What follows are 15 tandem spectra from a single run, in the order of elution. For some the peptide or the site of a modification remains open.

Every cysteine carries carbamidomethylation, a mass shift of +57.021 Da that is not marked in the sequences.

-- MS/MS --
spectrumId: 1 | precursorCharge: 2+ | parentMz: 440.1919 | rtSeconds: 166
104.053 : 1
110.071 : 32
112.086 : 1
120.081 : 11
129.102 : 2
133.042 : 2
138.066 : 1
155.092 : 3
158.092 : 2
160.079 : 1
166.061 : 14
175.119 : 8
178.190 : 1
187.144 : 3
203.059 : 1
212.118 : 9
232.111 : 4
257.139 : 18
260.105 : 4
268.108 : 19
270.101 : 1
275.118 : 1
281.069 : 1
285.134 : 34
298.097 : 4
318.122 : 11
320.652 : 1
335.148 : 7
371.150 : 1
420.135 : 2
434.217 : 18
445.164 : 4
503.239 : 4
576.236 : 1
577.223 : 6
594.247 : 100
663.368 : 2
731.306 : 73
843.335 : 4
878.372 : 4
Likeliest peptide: no peptide assigned
Observed mass: 878.369 Da

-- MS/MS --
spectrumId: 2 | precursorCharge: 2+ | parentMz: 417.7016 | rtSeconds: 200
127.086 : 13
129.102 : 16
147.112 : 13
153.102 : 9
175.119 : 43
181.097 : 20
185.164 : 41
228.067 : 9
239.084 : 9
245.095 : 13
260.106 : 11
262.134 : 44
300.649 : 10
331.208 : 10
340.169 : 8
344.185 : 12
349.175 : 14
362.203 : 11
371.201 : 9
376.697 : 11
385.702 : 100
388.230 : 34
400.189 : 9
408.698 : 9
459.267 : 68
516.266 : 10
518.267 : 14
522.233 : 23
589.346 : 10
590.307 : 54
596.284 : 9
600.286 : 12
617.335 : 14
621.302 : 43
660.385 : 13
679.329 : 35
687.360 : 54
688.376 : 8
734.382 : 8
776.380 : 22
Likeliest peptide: no peptide assigned
Observed mass: 833.389 Da

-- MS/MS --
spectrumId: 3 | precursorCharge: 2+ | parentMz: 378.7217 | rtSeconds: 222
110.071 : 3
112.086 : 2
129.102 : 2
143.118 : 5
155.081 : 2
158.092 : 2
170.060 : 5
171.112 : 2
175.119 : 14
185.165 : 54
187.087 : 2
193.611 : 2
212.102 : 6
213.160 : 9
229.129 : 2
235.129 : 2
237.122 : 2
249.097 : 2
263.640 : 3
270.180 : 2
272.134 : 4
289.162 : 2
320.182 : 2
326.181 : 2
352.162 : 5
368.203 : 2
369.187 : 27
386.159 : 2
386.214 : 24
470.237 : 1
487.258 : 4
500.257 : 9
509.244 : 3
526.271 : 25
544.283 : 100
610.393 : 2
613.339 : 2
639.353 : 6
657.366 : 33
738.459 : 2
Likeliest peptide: VLTGNPR
Probability correct: 0.25
Other contenders: VLGTNPR (0.15); VLTGPNR (0.10)
Observed mass: 755.429 Da
What each peak is for the first candidate: 112.086 imm(R-NH3); 158.092 y1-NH3; 175.119 y1; 185.165 a2; 212.102 int(NP); 213.160 b2; 263.640 y5-H2O++; 320.182 y6-H2O++; 368.203 y3-H2O; 369.187 y3-NH3; 386.214 y3; 526.271 y5-H2O; 544.283 y5; 639.353 y6-H2O; 657.366 y6

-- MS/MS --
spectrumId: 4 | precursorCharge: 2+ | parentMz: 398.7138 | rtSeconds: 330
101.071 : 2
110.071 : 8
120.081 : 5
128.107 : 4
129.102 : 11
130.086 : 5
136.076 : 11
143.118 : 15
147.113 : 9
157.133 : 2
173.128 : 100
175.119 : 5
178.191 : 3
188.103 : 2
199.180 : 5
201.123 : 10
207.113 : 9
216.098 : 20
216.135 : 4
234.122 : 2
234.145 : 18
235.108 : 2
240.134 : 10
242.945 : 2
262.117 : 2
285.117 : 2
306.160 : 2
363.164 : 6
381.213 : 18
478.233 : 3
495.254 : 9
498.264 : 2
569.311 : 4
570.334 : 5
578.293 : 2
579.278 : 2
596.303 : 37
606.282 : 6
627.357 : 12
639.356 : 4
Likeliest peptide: SLTNFSK
Probability correct: 0.90
Other contenders: none
Monoisotopic mass: 795.4127 Da; Backbone bonds with an ion: 5 of 6; Observed mass: 795.413 Da; Order not shown by the fragments: S1-L2
What each peak is: 120.081 imm(F); 129.102 y1-H2O; 130.086 y1-NH3; 147.113 y1; 173.128 a2; 188.103 int(TN-CO); 201.123 b2; 207.113 int(FS-CO); 216.098 int(TN); 216.135 y2-H2O; 234.122 int(NF-CO); 234.145 y2; 235.108 int(FS); 262.117 int(NF); 363.164 int(TNF); 381.213 y3; 478.233 y4-NH3; 495.254 y4; 578.293 y5-H2O; 579.278 y5-NH3; 596.303 y5

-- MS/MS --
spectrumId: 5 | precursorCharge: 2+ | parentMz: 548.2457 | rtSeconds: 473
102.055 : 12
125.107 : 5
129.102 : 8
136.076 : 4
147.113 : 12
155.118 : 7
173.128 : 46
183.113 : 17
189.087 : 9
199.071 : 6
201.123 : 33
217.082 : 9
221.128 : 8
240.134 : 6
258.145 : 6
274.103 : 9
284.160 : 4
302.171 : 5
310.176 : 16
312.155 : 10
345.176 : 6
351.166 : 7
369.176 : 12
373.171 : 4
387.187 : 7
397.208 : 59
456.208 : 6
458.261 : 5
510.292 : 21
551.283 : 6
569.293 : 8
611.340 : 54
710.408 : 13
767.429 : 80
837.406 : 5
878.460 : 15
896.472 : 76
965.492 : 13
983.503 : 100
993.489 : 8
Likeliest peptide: no peptide assigned
Observed mass: 1094.477 Da

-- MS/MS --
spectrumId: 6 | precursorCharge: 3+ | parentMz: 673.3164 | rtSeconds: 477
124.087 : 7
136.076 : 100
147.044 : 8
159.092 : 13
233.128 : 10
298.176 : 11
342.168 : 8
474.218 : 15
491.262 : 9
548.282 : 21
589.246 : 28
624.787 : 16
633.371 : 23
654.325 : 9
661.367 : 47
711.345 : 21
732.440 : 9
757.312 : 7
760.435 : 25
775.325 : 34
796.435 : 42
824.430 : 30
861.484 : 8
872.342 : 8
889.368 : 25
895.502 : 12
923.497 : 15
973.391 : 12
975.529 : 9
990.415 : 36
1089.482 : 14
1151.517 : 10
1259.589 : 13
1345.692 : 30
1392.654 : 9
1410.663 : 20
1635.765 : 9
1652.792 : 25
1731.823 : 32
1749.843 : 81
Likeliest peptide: unknown
Observed mass: 2016.927 Da

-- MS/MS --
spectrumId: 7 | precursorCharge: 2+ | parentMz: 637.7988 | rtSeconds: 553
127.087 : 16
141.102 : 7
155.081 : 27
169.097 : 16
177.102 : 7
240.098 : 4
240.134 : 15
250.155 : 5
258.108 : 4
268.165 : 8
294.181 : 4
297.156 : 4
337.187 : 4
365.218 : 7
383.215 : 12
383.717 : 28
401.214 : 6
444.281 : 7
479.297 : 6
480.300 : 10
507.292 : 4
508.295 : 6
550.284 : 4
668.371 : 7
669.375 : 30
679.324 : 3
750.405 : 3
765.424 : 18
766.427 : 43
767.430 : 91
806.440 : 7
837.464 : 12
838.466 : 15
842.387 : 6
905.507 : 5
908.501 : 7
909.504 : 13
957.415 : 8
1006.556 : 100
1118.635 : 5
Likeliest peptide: no confident match
Observed mass: 1273.583 Da

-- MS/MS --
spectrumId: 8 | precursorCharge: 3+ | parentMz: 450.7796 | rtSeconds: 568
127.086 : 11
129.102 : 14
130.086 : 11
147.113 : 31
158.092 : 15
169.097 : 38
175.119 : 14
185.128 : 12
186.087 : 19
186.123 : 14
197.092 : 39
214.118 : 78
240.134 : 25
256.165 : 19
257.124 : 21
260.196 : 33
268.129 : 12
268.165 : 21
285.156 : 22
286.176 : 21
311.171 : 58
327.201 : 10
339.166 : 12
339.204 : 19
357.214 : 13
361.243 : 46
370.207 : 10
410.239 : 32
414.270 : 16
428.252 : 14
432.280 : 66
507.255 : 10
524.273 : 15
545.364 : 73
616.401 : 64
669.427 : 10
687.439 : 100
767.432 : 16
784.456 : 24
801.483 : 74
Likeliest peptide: unknown
Observed mass: 1349.317 Da

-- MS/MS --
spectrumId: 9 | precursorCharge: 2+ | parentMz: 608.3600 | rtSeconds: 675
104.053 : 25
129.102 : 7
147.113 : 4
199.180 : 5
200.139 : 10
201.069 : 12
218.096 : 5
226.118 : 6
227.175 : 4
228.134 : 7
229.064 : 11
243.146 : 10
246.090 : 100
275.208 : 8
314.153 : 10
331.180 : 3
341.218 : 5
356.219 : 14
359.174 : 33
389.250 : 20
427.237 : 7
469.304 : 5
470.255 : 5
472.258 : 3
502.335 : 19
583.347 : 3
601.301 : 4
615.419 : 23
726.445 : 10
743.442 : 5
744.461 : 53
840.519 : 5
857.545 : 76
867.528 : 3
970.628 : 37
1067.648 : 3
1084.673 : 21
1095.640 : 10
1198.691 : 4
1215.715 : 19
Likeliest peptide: VQMLLKDLQK
Probability correct: 0.45
Other contenders: none
Observed mass: 1214.705 Da
What each peak is: 104.053 imm(M); 129.102 y1-H2O; 147.113 y1; 200.139 a2; 228.134 b2; 331.180 a3; 359.174 b3; 472.258 b4; 726.445 y6-H2O; 744.461 y6; 840.519 y7-NH3; 857.545 y7; 1215.715 prec

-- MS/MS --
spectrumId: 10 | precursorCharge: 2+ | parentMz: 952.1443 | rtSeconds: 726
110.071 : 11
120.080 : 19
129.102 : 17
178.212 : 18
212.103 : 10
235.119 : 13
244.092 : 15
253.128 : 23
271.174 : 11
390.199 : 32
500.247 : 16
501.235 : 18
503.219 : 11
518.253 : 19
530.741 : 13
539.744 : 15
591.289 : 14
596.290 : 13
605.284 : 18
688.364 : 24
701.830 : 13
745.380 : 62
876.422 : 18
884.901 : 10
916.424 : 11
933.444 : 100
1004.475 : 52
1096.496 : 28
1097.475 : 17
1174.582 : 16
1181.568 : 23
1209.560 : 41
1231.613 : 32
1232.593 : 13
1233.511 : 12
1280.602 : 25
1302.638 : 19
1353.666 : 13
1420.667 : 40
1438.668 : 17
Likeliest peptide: unknown
Observed mass: 1902.274 Da

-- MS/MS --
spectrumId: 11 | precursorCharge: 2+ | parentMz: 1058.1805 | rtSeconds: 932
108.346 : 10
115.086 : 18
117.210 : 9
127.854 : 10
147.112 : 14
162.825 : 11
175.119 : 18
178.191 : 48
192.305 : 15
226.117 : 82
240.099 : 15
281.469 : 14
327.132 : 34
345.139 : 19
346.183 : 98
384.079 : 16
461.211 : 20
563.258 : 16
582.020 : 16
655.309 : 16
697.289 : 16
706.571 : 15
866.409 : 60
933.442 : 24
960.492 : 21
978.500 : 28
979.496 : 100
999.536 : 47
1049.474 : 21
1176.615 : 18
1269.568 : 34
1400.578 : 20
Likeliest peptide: none found
Observed mass: 2114.346 Da

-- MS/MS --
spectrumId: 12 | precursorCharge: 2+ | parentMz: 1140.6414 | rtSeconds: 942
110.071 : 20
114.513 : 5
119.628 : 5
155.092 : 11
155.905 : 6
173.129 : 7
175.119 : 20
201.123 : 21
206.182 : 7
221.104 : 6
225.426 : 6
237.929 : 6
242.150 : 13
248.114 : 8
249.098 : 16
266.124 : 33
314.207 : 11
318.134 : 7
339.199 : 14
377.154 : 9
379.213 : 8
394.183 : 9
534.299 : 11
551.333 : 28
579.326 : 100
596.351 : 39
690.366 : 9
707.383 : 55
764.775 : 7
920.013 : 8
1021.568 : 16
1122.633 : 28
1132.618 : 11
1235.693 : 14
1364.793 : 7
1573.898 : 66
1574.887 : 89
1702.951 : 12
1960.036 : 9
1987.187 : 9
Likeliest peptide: no peptide assigned
Observed mass: 2279.268 Da

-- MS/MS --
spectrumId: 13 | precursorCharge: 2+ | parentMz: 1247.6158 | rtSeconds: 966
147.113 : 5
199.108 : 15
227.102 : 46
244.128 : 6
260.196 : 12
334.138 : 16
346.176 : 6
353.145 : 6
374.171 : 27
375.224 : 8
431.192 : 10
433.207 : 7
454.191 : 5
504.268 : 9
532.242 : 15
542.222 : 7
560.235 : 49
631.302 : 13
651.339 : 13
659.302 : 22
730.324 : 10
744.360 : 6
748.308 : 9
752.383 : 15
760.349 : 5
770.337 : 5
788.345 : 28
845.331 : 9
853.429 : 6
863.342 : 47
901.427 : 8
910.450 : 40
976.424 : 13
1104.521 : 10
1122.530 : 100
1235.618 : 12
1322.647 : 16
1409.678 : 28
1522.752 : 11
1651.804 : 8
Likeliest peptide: ALPEFGEVEISSLPDGTTFEDIK
Probability correct: 0.99
Other contenders: none
Monoisotopic mass: 2493.2163 Da; Backbone bonds with an ion: 15 of 22; Observed mass: 2493.217 Da; Order not shown by the fragments: A1-E7, P14-D15
What each peak is: 147.113 y1; 199.108 int(PE-CO); 227.102 int(PE); 260.196 y2; 334.138 int(EFG); 374.171 int(PEF); 375.224 y3; 431.192 int(PEFG); 433.207 int(FGEV); 504.268 y4; 560.235 int(PEFGE); 651.339 y5; 659.302 int(PEFGEV); 744.360 b7; 752.383 y6; 853.429 y7; 910.450 y8; 1104.521 y10-H2O; 1122.530 y10; 1235.618 y11; 1322.647 y12; 1409.678 y13; 1522.752 y14; 1651.804 y15

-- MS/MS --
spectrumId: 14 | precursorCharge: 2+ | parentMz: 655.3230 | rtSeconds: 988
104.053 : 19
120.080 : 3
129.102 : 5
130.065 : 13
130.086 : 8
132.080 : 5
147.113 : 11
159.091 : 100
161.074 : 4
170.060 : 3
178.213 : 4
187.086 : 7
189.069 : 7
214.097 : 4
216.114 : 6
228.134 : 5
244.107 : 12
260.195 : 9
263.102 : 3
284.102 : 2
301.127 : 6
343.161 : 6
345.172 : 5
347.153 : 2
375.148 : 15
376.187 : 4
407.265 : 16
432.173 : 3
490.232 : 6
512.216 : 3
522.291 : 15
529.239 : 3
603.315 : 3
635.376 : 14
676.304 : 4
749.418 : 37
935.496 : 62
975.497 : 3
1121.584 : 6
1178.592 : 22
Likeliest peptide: no confident match
Observed mass: 1308.631 Da

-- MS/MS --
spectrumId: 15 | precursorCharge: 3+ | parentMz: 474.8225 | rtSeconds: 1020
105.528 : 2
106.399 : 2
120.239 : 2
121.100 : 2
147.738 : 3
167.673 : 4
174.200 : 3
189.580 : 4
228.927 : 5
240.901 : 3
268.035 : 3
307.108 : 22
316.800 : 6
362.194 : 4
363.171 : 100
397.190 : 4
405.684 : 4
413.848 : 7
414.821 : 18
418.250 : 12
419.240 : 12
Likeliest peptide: no reliable match
Observed mass: 1421.446 Da

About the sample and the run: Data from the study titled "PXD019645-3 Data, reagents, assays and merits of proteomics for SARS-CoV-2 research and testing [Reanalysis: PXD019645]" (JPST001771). The study provides deep proteomes of cell line models used in SARS-CoV-2 research (Calu-3, Caco-2, ACE2-transfected A549, Vero E6) and follows proteome changes upon SARS-CoV-2 infection of Vero E6 cells. It also builds spectral libraries for DIA and PRM assays of viral proteins. Protease used: trypsin. The mass spectrometer used for acquisition was Orbitrap Fusion Lumos.